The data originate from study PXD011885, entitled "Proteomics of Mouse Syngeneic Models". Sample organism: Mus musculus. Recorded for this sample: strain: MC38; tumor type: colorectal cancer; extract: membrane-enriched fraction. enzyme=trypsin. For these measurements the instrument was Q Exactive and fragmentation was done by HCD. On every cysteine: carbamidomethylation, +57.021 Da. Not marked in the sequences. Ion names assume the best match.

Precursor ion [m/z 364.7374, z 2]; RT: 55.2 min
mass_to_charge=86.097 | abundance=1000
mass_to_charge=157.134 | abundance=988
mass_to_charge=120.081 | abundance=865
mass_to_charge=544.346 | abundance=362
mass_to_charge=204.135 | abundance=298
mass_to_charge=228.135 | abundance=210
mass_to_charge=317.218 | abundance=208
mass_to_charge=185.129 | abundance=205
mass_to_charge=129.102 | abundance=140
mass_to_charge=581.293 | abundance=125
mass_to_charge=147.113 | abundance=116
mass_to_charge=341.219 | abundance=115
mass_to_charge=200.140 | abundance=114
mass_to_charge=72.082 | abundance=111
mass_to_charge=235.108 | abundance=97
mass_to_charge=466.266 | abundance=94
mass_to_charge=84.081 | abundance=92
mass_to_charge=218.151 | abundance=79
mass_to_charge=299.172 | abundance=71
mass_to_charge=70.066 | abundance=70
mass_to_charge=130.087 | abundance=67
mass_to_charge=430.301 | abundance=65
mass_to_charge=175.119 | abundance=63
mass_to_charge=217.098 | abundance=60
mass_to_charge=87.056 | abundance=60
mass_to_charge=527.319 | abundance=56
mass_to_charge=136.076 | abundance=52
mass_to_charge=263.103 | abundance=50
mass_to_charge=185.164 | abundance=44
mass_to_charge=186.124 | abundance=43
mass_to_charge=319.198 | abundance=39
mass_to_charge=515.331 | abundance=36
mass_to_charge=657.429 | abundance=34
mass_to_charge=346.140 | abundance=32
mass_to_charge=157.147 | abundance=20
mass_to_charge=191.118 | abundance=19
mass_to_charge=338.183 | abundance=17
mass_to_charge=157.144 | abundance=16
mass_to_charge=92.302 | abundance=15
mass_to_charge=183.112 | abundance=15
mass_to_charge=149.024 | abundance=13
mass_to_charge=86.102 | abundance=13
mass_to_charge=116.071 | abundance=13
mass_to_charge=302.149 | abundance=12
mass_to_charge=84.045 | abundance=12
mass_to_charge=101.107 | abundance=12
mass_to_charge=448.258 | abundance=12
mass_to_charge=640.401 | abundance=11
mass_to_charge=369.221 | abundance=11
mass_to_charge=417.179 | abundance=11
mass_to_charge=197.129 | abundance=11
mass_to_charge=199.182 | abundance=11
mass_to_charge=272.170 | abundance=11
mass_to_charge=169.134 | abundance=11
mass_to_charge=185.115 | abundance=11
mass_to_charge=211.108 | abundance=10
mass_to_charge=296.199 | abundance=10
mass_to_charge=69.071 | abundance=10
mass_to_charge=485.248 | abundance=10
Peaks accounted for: Imm-K-NH3 at 84.081; Imm-L/I at 86.097; Imm-N at 87.056; Imm-K at 101.107; y1-H2O at 129.102; y1-NH3 at 130.087; y1 at 147.113; a2 at 157.134; b2 at 185.129; y2-H2O at 186.124; int(LN-CO) at 200.140; y2 at 204.135; int(LN) at 228.135; b3 at 299.172; y3 at 317.218; int(LNL) at 341.219; y4 at 430.301; y5-NH3 at 527.319; y5 at 544.346; y6-NH3 at 640.401; y6 at 657.429
Putative peptide: ALNLIGK (99%)
Mods: none
Chemical formula: C33H61N9O9
Precursor mass error: +1.4 ppm
Bond coverage: 6 of 6
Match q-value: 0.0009
Protein's organism: Mus musculus
Residues whose order the peaks leave open: none